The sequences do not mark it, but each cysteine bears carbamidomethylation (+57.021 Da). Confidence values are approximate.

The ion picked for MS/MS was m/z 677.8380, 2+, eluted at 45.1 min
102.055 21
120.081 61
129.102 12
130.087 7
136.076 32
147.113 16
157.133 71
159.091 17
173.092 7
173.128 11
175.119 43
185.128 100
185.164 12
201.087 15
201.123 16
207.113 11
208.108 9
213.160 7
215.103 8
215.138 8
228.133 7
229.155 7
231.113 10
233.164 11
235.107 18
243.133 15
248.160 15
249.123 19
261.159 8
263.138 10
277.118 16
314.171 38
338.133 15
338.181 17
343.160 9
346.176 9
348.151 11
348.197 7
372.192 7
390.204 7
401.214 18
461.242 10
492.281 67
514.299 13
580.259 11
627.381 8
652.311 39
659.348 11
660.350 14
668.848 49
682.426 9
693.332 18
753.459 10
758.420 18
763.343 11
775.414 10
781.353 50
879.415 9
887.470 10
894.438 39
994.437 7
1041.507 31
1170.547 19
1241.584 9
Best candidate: LAEFLECPFTK (confident)
Modified residues: only the fixed ones | Mass error: -1.8 ppm | Share of listed intensity explained: 61% | Backbone bonds with an ion: 9 of 10 | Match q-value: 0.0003 | Stretches of unproven order: P8-F9
Fragment ions:
147.113: y1
248.160: y2
492.281: y4
652.311: y5
781.353: y6
894.438: y7
1041.507: y8
1170.547: y9
1241.584: y10
185.128: b2
314.171: b3
461.242: b4
129.102: y1-H2O
130.087: y1-NH3
763.343: y6-H2O
157.133: a2
173.092: internal AE-CO
201.087: internal AE
215.138: internal LE-CO
231.113: internal FT-H2O
233.164: internal FL-CO
243.133: internal LE
249.123: internal FT
261.159: internal FL
277.118: internal EF
346.176: internal PFT
372.192: internal EFL-H2O
390.204: internal EFL
102.055: imm(E)
120.081: imm(F)

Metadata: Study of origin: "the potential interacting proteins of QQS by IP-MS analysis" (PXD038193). Origin (species): Arabidopsis thaliana. Conditions of this sample: material: anthers; time: flower stage 12-15; genotype: QQS overexpression (35S:QQS-Flag); extract: anti-FLAG immunoprecipitation. The protease used was trypsin. Instrument and fragmentation method: LTQ, HCD.